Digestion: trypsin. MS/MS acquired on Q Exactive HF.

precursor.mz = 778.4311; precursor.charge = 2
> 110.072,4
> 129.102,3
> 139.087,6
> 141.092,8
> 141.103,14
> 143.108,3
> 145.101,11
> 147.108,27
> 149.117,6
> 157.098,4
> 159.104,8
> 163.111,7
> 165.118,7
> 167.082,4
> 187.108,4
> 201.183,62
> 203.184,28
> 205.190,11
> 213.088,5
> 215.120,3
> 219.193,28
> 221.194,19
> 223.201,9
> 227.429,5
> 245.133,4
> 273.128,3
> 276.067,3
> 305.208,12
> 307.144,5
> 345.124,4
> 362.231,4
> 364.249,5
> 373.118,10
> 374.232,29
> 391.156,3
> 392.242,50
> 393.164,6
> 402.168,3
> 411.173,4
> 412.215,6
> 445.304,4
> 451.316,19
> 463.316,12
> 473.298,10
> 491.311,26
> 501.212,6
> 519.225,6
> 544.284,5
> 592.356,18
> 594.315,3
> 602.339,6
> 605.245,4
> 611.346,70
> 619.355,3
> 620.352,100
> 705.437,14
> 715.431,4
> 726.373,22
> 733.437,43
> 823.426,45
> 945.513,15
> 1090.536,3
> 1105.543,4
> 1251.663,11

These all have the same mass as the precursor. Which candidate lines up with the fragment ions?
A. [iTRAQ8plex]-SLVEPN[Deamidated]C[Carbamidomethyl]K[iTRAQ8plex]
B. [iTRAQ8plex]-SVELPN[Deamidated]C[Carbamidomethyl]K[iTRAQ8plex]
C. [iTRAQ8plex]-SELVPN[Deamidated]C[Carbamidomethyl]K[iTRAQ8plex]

[iTRAQ8plex]-SVELPN[Deamidated]C[Carbamidomethyl]K[iTRAQ8plex], listed as B. b and y ions matched to peaks: 9 for A, 11 for B and 9 for C.

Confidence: 99%
Annotated peaks:
ion	m/z
a1	364.249
int(PN[Deamidated]C[Carbamidomethyl])	373.118
b1	392.242
y4++	412.215
y1	451.316
a2	463.316
b2-H2O	473.298
b2	491.311
a3	592.356
y2-NH3	594.315
b3-H2O	602.339
y2	611.346
b3	620.352
a4	705.437
b4-H2O	715.431
y3	726.373
b4	733.437
y4	823.426
b6	945.513
b7	1105.543